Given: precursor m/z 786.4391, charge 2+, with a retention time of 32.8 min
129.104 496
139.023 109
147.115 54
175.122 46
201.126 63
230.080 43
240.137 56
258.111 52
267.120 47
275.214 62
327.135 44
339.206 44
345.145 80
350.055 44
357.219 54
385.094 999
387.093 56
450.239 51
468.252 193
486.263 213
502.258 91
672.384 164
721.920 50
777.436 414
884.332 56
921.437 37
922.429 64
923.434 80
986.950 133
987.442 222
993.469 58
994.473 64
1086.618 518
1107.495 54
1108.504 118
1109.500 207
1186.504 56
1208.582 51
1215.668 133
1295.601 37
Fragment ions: y1 +K = 147.12, y2 +K = 275.21, y9 = 1086.62, y10 +E = 1215.67, y11^2 +K = 672.38, y12^2 +V = 721.92, b3 +EVK = 357.22, b4 +E = 486.26, y1-H2O = 129.10, b3-H2O = 339.21, b4-H2O = 468.25, a2 = 201.13, p-H2O^2 = 777.44
Ranked matches: {"EVKEPEEIETIKK": "fairly high, 90%"}
Precursor error: +11.6 ppm | Explained intensity: 45% | Bonds covered: 6 of 12 | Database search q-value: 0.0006 | Source protein: Xaa-Pro peptidase family protein (RAK27_06660, A0AAW9JXH0) | Residues: 128-140 | Organism: Carnobacterium maltaromaticum | Order not fixed by the main ion series: P5-I11

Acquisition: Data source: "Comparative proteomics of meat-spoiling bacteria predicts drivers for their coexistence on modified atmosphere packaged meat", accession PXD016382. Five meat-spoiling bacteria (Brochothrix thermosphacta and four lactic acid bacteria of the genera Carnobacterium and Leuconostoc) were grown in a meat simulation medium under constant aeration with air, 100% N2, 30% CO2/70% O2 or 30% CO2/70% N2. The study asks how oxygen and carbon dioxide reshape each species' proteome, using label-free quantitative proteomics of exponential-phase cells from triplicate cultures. Conditions of this sample: material: bacterial cells; medium: meat simulation medium; time: exponential growth phase. Protease: trypsin. Peptides were fragmented with HCD and the spectra were recorded on Q Exactive HF-X.